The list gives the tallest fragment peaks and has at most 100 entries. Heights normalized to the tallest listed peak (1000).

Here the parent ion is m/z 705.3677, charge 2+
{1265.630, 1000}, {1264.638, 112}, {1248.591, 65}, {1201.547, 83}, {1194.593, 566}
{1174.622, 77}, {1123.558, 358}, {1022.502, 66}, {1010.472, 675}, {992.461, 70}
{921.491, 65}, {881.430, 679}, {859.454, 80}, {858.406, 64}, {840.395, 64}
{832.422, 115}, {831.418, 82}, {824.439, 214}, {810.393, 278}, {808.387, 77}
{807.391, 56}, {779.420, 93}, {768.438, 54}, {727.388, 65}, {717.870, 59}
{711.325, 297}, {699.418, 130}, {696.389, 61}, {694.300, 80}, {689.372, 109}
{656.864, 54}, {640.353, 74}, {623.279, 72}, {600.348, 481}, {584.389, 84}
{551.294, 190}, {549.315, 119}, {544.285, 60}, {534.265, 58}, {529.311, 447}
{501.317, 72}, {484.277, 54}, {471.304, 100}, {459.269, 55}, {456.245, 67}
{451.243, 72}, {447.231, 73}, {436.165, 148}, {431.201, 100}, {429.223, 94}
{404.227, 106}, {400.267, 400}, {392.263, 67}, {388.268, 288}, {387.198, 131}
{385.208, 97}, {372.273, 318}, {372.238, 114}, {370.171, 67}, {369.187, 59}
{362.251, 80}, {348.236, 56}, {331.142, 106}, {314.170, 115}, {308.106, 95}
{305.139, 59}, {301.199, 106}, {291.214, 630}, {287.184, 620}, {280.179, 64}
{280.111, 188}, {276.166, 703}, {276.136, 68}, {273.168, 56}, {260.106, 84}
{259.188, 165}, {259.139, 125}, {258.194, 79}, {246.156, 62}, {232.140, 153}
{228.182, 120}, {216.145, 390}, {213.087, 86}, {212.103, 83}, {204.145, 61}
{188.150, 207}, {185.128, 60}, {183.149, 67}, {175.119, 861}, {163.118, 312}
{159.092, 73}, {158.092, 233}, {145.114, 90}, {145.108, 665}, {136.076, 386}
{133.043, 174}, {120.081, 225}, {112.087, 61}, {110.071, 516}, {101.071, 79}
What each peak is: 101.071 (Imm-Q), 112.087 (Imm-R-NH3), 120.081 (Imm-F), 133.043 (Imm-C(cam)), 145.108 (tag ion), 158.092 (y1-NH3+), 175.119 (y1+), 185.128 (internal-AL), 188.150 (a1+), 216.145 (b1+), 259.139 (y2-NH3+), 259.188 (a2+), 260.106 (internal-VC(+57.02)), 276.136 (internal-FQ), 276.166 (y2+), 280.111 (internal-C(+57.02)F-CO), 287.184 (b2+), 308.106 (internal-C(+57.02)F), 314.170 (internal-ALE), 331.142 (internal-AVC(+57.02)), 372.273 (a3+), 385.208 (internal-ALEA), 387.198 (y3-NH3+), 400.267 (b3+), 404.227 (y3+), 436.165 (internal-C(+57.02)FQ), 501.317 (a4+), 529.311 (b4+), 534.265 (y4-NH3+), 551.294 (y4+), 600.348 (b5+), 694.300 (y5-NH3+), 699.418 (b6+), 711.325 (y5+), 810.393 (y6+), 859.454 (b7+), 881.430 (y7+), 992.461 (y8-H2O+), 1010.472 (y8+), 1123.558 (y9+), 1194.593 (y10+)
Best match: (+144.10)-AALEAVC(+57.02)FQTR
ID confidence: 99%
Next best: n/a
Mods: an iTRAQ 4-plex tag on the N-terminus and carbamidomethylation on C7 | Chemical formula: C58[13C]3H100N17[15N]O18S | Calculated monoisotopic mass: 1408.7255 Da | Intensity explained: 60% | Precursor neutral mass: 1408.721 Da | Residues whose order the peaks leave open: none

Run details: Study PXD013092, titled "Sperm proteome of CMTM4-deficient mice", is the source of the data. Species: Mus musculus. Sample conditions: material: sperm; itraq mix: Cmtm4 knockout and wild type. Proteins were digested with trypsin. The instrument was Q Exactive.